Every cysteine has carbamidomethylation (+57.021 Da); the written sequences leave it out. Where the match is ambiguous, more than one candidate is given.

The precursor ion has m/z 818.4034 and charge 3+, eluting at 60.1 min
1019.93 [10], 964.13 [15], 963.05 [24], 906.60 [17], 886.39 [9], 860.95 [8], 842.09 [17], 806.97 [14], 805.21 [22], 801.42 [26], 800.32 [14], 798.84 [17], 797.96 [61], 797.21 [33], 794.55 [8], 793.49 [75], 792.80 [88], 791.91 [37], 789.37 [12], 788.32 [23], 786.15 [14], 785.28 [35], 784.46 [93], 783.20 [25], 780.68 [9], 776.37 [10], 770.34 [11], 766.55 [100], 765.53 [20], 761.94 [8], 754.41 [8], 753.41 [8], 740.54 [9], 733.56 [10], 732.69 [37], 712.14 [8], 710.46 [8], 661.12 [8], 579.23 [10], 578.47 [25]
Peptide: IGTGSLLEDPSLDPSASAGPHEFR (90%)
Modifications: none
Chemical formula: C106H165N29O38
Precursor error: +0.5 ppm
Intensity explained: 20%
Bonds covered: 6 of 23
Residues whose order the peaks leave open: I1-G2, T3-L6, P10-D13, P14-R24
Assignments: y11^2+ (578.47) | b8-H2O (753.41) | y22^3+ (761.94) | y15^2+ (784.46) | y16^2+ (842.09) | b9 (886.39) | y17^2+ (906.60) | y18^2+ (963.05)

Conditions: Digestion enzyme: trypsin. MS/MS fragmentation: CID. Low-resolution MS/MS; allow 0.5 m/z on fragment masses.